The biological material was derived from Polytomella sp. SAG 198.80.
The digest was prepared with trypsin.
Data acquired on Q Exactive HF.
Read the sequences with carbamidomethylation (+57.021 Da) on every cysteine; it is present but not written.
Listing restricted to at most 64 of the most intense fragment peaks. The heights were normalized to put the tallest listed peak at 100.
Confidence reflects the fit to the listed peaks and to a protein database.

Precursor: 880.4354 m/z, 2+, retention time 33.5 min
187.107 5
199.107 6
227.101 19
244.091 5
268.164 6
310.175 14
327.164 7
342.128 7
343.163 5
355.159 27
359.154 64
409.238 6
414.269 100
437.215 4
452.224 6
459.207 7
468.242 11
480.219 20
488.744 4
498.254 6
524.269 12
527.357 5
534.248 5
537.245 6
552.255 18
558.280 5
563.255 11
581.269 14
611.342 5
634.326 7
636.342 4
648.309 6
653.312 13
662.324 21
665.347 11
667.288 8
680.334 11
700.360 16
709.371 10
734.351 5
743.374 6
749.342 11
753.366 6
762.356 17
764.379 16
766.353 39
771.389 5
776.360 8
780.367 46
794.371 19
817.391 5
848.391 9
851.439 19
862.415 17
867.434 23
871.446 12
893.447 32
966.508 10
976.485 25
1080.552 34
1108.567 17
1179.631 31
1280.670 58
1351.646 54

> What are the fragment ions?
187.107	a2+
310.175	y2+
343.163	b3+
409.238	y3+
452.224	a4+
459.207	int TLED
480.219	b4+
488.744	b9-H2O++
524.269	y4+
563.255	b5-H2O+
581.269	b5+
653.312	y5+
662.324	b6-H2O+
680.334	b6+
700.360	y12-H2O++
709.371	y12++
764.379	y13-H2O++
776.360	b7-H2O+
794.371	b7+
867.434	y7+
871.446	parent-H2O++
893.447	b8+
966.508	y8+
976.485	b9-H2O+
1080.552	y9+
1179.631	y10+
1280.670	y11+
1351.646	b12+

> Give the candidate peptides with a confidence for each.
DVQHTVNVTLEDVYK (prob. 99%)

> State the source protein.
Uncharacterized protein (PPAR00522_LOCUS21770, A0A7S0VLS2, Polytomella parva), residues 138 to 152.

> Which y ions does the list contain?
y2, y3, y4, y5, y7, y8, y9, y10, y11 and y12.